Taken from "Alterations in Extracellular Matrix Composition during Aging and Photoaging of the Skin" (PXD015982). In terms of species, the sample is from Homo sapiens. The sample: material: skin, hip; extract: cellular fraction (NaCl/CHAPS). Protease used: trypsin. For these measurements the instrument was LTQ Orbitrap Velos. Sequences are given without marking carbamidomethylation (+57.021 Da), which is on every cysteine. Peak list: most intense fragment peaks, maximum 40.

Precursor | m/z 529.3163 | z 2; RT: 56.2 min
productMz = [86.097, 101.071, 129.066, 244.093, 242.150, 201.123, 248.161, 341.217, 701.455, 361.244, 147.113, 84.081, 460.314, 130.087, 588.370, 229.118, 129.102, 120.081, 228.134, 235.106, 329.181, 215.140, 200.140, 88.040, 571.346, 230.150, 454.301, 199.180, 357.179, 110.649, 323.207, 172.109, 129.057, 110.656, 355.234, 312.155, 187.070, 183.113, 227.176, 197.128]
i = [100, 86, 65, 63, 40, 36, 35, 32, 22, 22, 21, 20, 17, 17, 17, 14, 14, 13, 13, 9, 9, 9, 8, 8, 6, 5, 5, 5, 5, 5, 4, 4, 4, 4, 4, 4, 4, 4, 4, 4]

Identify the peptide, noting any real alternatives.
DQLLVTIQK - 0.95

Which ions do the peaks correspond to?
y(1) at 147.113, y(5) at 588.370, y(6) at 701.455, b(2) at 244.093, b(3) at 357.179, y(1)-H2O at 129.102, y(1)-NH3 at 130.087, y(5)-NH3 at 571.346, a(1) at 88.040, a(3) at 329.181, int QLL at 355.234, int QLLV at 454.301, imm K-NH3 at 84.081, imm L/I at 86.097, imm Q at 101.071

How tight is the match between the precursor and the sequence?
Calc. m/z 529.3162, error +0.1 ppm.

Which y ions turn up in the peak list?
y1, y5 and y6.